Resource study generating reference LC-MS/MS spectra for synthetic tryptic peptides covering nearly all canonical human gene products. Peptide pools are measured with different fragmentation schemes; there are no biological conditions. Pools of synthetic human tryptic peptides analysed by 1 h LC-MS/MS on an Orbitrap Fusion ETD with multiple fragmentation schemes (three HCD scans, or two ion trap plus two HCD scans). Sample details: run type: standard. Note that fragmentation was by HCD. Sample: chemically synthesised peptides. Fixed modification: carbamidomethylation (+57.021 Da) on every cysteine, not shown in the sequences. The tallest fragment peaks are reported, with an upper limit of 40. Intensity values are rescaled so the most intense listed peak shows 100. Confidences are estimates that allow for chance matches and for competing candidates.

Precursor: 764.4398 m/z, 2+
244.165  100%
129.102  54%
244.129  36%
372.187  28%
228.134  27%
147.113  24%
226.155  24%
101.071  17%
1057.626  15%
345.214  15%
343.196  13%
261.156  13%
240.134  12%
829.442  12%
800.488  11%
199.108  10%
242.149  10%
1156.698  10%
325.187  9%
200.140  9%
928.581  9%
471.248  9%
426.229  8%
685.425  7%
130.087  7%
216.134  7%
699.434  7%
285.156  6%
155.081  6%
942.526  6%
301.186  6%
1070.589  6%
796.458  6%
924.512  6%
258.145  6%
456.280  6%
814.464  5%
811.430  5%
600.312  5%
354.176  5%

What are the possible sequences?
  SGVQVEKTLQLTPK | confident

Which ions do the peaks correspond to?
101.071 imm Q, 129.102 y1-H2O, 130.087 y1-NH3, 147.113 y1, 199.108 TP internal, 200.140 VQ-CO internal, 216.134 a3, 226.155 y2-H2O, 228.134 VQ internal, 240.134 EK-H2O internal, 242.149 LQ internal, 244.129 b3, 244.165 y2, 258.145 EK internal, 285.156 GVQ internal, 325.187 TLQ-H2O internal, 343.196 TLQ internal, 345.214 y3, 354.176 b4-H2O, 372.187 b4, 456.280 y8-NH3^2+, 699.434 y6, 800.488 y7, 811.430 b8-H2O, 829.442 b8, 924.512 b9-H2O, 928.581 y8, 942.526 b9, 1057.626 y9, 1070.589 b10, 1156.698 y10

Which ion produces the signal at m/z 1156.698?
Identity of m/z 1156.698: y10 - the last 10 residues (VEKTLQLTPK), charge 1+.

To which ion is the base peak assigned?
m/z 244.165 = y2; the last 2 residues (PK), charge 1+.

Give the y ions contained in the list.
y1, y2, y3, y6, y7, y8, y9 and y10.

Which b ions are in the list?
b3, b4, b8, b9 and b10.